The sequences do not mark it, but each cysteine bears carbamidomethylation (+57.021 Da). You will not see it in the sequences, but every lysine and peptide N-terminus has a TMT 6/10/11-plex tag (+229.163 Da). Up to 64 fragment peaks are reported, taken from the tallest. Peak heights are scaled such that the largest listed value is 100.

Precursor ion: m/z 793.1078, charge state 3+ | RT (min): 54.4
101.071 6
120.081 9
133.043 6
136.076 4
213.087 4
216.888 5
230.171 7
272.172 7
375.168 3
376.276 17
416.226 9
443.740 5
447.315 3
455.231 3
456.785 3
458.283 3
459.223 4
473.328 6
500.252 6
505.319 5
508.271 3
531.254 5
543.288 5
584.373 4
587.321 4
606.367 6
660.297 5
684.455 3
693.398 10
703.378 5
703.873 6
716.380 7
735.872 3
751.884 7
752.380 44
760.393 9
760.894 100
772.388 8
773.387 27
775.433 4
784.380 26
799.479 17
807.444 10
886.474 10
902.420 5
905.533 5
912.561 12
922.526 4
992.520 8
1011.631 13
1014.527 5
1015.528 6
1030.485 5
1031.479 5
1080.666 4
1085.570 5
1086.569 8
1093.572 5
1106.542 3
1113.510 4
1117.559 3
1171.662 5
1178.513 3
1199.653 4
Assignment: LDIIDLVCLTGQNSTEK, confident
Calculated monoisotopic mass: 2376.2976 Da; Mass error: +1.7 ppm; Taxon: Rattus norvegicus; Observed mass: 2376.302 Da; Stretches of unproven order: L1-D2, G11-Q12
Identified fragments: 101.07 [imm(Q)] | 133.04 [imm(C(cam))] | 230.17 [cleaved tag] | 375.17 [internal CLT] | 376.28 [y1] | 458.28 [b2] | 505.32 [y2] | 606.37 [y3] | 684.46 [b4] | 693.40 [y4] | 799.48 [b5] | 807.44 [y5] | 912.56 [b6] | 992.52 [y7] | 1011.63 [b7] | 1093.57 [y8] | 1171.66 [b8]
Another precursor seems to contribute: DLEEGIQALM(ox)QELEDGSPR, 3+, precursor 792.39. Ions: 272.17 [y2] | 416.23 [y4] | 531.25 [y5] | 587.32 [b3] | 660.30 [y6] | 773.39 [b5] | 886.47 [b6] | 902.42 [y8] | 1014.53 [b7] | 1030.49 [y9] | 1085.57 [b8]

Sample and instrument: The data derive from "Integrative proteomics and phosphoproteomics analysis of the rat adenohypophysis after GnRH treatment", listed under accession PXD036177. Organism: Rattus norvegicus. Sample details: material: adenohypophysis; multiplexed conditions: negative control and GnRH (gonadorelin) treated. The digestion used trypsin. Mass spectrometer: Q Exactive HF. Fragmentation method: HCD.